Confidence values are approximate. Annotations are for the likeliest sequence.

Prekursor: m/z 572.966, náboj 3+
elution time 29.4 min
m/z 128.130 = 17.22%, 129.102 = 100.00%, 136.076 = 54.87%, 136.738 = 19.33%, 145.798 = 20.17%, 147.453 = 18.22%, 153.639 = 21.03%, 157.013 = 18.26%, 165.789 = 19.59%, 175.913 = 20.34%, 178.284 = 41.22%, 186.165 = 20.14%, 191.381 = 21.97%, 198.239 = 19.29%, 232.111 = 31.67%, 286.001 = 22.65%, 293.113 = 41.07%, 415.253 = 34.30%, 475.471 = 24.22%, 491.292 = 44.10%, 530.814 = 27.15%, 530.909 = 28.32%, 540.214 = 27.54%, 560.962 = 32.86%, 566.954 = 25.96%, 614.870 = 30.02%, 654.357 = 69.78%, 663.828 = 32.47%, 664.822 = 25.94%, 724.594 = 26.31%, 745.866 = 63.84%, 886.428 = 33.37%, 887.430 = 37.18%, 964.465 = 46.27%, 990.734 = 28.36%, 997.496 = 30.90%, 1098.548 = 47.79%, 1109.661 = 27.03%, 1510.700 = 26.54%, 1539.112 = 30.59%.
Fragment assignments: 129.102 (y1-H2O); 654.357 (y5); 136.076 (Imm-Y); 1098.548 (y9); 964.465 (b8); 491.292 (y4); 663.828 (y11++); 997.496 (y8); 566.954 (p-H2O+++)
Best match: VKYEVTEDVYTSRK [90%]
Modified residues: none
Formula: C76H121N19O26
Calculated mass: 1715.8730 Da
Backbone bonds with an ion: 6 of 13
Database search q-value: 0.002
Organism: Homo sapiens

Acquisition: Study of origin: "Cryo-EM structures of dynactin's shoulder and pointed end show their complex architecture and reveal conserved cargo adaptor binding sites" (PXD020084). Sample source (organism): Homo sapiens. Structural study of the dynactin complex combining cryo-EM with crosslinking mass spectrometry to build models of the shoulder and pointed end. Purified dynactin was crosslinked with BS3, digested, and crosslinked peptides were enriched by strong cation exchange and size exclusion chromatography fractionation before LC-MS/MS; crosslinks support subunit assignment. Experimental condition: run type: fraction series; material: purified dynactin complex from brain; treatment: BS3 crosslinking; dose: 1.5 mM BS3; time: 2 hours crosslinking at 4 °C; extract: strong cation exchange crosslink enrichment; fraction: SCX fractions 22-23. Enzyme: trypsin. Instrument for these spectra: Orbitrap Fusion Lumos.